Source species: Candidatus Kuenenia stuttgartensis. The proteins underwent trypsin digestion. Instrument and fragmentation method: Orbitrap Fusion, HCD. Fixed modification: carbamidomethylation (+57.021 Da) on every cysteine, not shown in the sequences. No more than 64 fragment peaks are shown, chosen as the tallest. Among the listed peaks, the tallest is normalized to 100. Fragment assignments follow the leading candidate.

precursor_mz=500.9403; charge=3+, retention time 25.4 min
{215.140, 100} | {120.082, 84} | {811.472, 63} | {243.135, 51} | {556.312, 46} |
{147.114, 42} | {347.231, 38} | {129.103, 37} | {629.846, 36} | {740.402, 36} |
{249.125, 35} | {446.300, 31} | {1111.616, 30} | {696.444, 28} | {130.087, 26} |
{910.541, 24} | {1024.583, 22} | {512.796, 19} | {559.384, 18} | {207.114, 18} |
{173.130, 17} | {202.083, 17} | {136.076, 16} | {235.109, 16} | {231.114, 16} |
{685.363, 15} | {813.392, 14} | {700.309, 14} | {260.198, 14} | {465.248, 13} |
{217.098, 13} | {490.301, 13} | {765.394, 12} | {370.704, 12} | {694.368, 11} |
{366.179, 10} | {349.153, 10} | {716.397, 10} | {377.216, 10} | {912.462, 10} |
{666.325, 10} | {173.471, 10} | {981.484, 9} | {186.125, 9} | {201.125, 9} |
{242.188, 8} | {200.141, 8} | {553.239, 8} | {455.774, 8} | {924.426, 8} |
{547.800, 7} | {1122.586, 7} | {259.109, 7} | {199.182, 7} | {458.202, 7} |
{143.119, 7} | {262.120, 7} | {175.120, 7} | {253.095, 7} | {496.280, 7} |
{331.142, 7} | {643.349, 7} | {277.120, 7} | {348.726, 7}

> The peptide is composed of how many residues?
A total of 13 residues.

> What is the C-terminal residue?
K, that is, lysine.

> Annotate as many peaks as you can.
147.114 y_1 +K, 260.198 y_2 +L, 347.231 y_3 +S, 446.300 y_4 +V, 559.384 y_5 +I, 696.444 y_6 +H, 348.726 y_6²⁺, 811.472 y_7 +D, 910.541 y_8 +V, 455.774 y_8²⁺, 1024.583 y_9 +N, 512.796 y_9²⁺, 1111.616 y_10 +S, 556.312 y_10²⁺, 629.846 y_11²⁺ +F, 694.368 y_12²⁺ +E, 243.135 b_2 +IE, 129.103 y_1-H2O, 130.087 y_1-NH3, 242.188 y_2-H2O, 547.800 y_10-NH3²⁺, 685.363 y_12-H2O²⁺, 924.426 b_8-H2O, 215.140 a_2, 173.130 internal SL-CO, 201.125 internal SL, 202.083 internal SN, 207.114 internal FS-CO, 217.098 internal FS-H2O, 235.109 internal FS, 249.125 internal EF-CO, 253.095 internal DH, 259.109 internal EF-H2O, 277.120 internal EF, 331.142 internal FSN-H2O, 349.153 internal FSN, 366.179 internal DHI, 465.248 internal VDHI, 120.082 Imm-F

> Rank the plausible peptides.
IEFSNVDHIVSLK
Confidence: 99%
Not ruled out: nothing close